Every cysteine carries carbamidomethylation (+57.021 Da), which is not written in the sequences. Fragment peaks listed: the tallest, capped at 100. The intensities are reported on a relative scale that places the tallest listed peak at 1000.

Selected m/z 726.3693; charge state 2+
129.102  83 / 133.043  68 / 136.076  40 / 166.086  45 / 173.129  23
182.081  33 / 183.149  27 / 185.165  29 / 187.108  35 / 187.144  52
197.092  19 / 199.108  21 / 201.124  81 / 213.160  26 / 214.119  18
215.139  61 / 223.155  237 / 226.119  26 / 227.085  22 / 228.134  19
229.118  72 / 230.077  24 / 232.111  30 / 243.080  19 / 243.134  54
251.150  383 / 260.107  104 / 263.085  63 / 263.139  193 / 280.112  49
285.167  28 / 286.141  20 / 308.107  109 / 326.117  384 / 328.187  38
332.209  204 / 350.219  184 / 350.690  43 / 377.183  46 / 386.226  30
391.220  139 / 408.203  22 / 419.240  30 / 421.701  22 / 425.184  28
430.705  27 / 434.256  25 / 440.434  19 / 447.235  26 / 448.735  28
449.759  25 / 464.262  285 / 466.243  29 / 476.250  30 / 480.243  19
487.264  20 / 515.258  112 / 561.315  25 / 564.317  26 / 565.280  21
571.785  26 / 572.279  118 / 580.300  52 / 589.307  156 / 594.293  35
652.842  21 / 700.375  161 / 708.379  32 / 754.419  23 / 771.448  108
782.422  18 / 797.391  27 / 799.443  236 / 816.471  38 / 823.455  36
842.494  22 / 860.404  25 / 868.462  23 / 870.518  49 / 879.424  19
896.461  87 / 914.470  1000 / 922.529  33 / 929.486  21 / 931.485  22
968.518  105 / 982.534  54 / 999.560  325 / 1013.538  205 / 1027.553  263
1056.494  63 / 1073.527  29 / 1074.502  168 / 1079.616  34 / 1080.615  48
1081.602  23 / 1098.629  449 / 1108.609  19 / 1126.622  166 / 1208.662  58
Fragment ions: 133.043 is immonium C(cam); 166.086 is y_1; 285.167 is b_2; 308.107 is y_2-H2O; 326.117 is y_2; 328.187 is int VDI; 350.690 is b_6²⁺; 391.220 is b_7-H2O²⁺; 425.184 is y_3; 448.735 is b_8-H2O²⁺; 487.264 is a_4; 515.258 is b_4; 572.279 is b_5; 700.375 is b_6; 771.448 is a_7; 782.422 is b_7-NH3; 799.443 is b_7; 896.461 is b_8-H2O; 914.470 is b_8; 999.560 is a_9; 1027.553 is b_9; 1098.629 is a_10; 1108.609 is b_10-H2O; 1126.622 is b_10
Possible identities:
1) RQTEGKVDIVCF - confident
Modifications: only the fixed ones | Elemental formula: C62H102N18O20S | Calculated monoisotopic mass: 1450.7238 Da | Matched intensity: 47% | Backbone bonds with an ion: 9 of 11 | Protein match: Cysteine synthase 3 (cysl-3, O01592) | Location: 168-179 | Species: Caenorhabditis elegans | Measured neutral mass: 1450.724 Da

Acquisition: The biological source of the sample is Caenorhabditis elegans. Experimental condition: strain: syp-4::ha(ie29); gfp::cosa-1(meIs8); genotype: HA-tagged SYP-4, GFP-tagged COSA-1; material: meiotic nuclei from germline; time: young adult (48 hours after L1); medium: peptone-enriched nematode growth medium with E. coli OP50; treatment: bait: anti-HA antibody (SYP-4::HA); extract: anti-HA immunoprecipitation, in-gel digestion. The proteins were cleaved with chymotrypsin.